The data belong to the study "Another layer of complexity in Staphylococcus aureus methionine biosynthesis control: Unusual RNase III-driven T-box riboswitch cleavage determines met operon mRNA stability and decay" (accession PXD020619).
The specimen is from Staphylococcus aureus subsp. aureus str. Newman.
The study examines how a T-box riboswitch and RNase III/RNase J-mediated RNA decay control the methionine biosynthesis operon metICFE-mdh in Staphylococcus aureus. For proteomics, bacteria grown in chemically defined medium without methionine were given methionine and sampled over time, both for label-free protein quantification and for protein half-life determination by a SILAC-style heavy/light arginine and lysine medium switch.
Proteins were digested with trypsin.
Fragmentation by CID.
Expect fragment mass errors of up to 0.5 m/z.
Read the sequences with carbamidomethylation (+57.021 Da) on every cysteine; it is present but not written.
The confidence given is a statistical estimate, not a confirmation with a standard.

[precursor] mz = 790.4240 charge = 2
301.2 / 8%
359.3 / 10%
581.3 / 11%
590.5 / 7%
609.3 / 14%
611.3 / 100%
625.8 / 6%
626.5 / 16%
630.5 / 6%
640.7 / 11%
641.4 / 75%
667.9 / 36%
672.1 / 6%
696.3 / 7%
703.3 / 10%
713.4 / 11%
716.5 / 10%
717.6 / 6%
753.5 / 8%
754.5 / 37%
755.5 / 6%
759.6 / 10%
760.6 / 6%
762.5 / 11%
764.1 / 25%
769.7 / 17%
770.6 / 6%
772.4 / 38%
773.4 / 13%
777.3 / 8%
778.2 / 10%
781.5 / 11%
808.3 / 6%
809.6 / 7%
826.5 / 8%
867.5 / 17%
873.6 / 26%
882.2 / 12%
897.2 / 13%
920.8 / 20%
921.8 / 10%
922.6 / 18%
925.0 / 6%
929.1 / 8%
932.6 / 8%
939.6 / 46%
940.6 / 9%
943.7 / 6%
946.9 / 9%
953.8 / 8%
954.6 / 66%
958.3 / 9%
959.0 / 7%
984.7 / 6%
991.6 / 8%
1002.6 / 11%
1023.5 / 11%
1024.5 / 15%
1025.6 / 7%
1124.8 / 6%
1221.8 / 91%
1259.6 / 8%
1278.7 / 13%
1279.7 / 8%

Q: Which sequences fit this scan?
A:
#1 MNLPGISLLPETER(+10.01) [99%]

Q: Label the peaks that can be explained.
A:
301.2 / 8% ?
359.3 / 10% b3
581.3 / 11% ?
590.5 / 7% ?
609.3 / 14% b6-17
611.3 / 100% y11^2
625.8 / 6% ?
626.5 / 16% b6
630.5 / 6% ?
640.7 / 11% ?
641.4 / 75% y5
667.9 / 36% y12^2
672.1 / 6% ?
696.3 / 7% b7-17
703.3 / 10% ?
713.4 / 11% b7
716.5 / 10% ?
717.6 / 6% ?
753.5 / 8% ?
754.5 / 37% y6
755.5 / 6% y6 M+1
759.6 / 10% ?
760.6 / 6% ?
762.5 / 11% ?
764.1 / 25% ?
769.7 / 17% ?
770.6 / 6% ?
772.4 / 38% ?
773.4 / 13% ?
777.3 / 8% ?
778.2 / 10% ?
781.5 / 11% precursor-18^2
808.3 / 6% ?
809.6 / 7% b8-17
826.5 / 8% b8
867.5 / 17% y7
873.6 / 26% ?
882.2 / 12% ?
897.2 / 13% ?
920.8 / 20% ?
921.8 / 10% ?
922.6 / 18% b9-17
925.0 / 6% ?
929.1 / 8% ?
932.6 / 8% ?
939.6 / 46% b9
940.6 / 9% b9 M+1
943.7 / 6% ?
946.9 / 9% ?
953.8 / 8% ?
954.6 / 66% y8
958.3 / 9% ?
959.0 / 7% ?
984.7 / 6% ?
991.6 / 8% ?
1002.6 / 11% ?
1023.5 / 11% ?
1024.5 / 15% ?
1025.6 / 7% ?
1124.8 / 6% y10
1221.8 / 91% y11
1259.6 / 8% ?
1278.7 / 13% ?
1279.7 / 8% ?

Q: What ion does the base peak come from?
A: The ion observed at m/z 611.3 is y11^2. It represents the last 11 residues (PGISLLPETER), charge 2+.

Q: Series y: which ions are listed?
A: y5, y6, y7, y8, y10, y11 and y12.